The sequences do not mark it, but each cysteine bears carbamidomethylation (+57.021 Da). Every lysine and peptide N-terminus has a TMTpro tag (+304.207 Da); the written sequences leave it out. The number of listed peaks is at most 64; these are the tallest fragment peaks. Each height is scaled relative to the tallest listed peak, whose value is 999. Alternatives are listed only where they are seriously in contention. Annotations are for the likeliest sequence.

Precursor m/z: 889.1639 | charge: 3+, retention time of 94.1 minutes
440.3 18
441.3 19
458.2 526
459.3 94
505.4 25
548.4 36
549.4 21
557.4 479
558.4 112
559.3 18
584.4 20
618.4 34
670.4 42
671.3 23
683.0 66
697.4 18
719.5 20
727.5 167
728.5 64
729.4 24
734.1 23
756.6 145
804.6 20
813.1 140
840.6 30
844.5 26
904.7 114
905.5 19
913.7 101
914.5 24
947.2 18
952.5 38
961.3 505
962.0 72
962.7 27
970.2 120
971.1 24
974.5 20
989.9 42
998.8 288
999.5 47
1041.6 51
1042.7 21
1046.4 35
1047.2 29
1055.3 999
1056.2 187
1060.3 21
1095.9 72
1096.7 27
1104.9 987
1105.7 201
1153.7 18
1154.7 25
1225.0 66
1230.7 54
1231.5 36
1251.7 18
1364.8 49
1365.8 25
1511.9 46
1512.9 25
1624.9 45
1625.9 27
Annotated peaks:
* 458.2 = y4
* 557.4 = y5
* 670.4 = y6
* 727.5 = y7
* 840.6 = y8
* 1041.6 = y10
* 1154.7 = y11
* 505.4 = b2
* 618.4 = b3
* 719.5 = b4
* 1251.7 = b9
* 1364.8 = b10
* 1624.9 = b12
* 813.1 = b12 2+
* 913.7 = b14 2+
* 970.2 = b15 2+
* 998.8 = b16 2+
* 1055.3 = b17 2+
* 1104.9 = b18 2+
* 904.7 = b14-H2O 2+
* 961.3 = b15-H2O 2+
* 756.6 = b11 2+ or y14-H2O 2+
* 459.3 = y4 M+1
* 558.4 = y5 M+1
* 671.3 = y6 M+1
* 728.5 = y7 M+1
* 1042.7 = y10 M+1
* 1365.8 = b10 M+1
* 1625.9 = b12 M+1
Match: TVLTTDNSDLFINSIGIVPSVR
Estimated confidence: very high, 99%
Runners-up: none close
Mods: only the fixed ones
Calculated monoisotopic mass: 2664.4659 Da
Error: +1.5 ppm
Organism: Homo sapiens
Precursor neutral mass: 2664.470 Da
Peptide ends: one end was not made by the enzyme

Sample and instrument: The sample analysed here came from Homo sapiens. Sample details: material: retina (macular punch inferior to fovea); mixed in multiplex: post-mortem interval 12 h and 18 h, 7 donors; fraction: high pH fraction 30% acetonitrile. Proteolysis: trypsin. Acquisition: CID on Orbitrap Eclipse. MS2 resolution: low (0.5 m/z tolerance).